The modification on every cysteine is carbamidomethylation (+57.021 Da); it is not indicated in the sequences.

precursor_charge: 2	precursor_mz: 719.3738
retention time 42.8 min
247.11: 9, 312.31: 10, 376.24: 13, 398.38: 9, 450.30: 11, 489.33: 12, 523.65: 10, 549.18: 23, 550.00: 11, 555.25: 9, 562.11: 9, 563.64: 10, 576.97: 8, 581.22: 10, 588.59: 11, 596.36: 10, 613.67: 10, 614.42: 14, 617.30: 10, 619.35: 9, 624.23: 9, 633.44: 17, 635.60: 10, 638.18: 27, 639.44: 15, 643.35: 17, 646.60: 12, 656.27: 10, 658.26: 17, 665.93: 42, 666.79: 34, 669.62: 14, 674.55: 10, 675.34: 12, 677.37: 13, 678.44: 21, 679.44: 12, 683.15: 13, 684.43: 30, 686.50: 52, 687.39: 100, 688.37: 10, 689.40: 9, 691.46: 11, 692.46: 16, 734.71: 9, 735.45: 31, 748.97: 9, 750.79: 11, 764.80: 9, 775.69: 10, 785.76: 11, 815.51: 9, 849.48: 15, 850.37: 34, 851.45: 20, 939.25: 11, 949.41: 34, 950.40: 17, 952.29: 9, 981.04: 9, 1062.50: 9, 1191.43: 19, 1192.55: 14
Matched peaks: {"y4": 549.18, "y6 +AD": 735.45, "y7 +D": 850.37, "y8 +V": 949.41, "y9 +I": 1062.50, "y10 +E": 1191.43, "y10 2+": 596.36, "b2 +VM(ox)": 247.11, "b3 +E": 376.24, "b4 +I": 489.33, "y4 13C": 550.00, "y7 13C": 851.45, "y8 13C": 950.40, "y10 13C": 1192.55}
Top hit: VM(ox)EIVDADEK(+8)VR(+10), high
Modified residues: oxidation on M2, a heavy SILAC label on K10 and a heavy SILAC label on R12; Elemental formula: C47[13C]12H102N10[15N]6O22S; Calculated mass: 1436.7300 Da; Precursor mass error: +2.1 ppm; Matched intensity: 25%; Cleavages seen: 6 of 11

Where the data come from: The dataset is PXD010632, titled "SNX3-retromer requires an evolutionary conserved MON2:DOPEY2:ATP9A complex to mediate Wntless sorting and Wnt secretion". Sample species: Homo sapiens. Sample details: strain: RPE-1; material: cell lysate; extract: GFP nanotrap immunoprecipitation; silac channels: GFP (light), GFP-SNX3 (medium), GFP-SNX12 (heavy). Protein cleavage by trypsin. Mass spectrometer: LTQ Orbitrap Velos. Fragmentation method: CID. Low-resolution MS/MS; allow 0.5 m/z on fragment masses.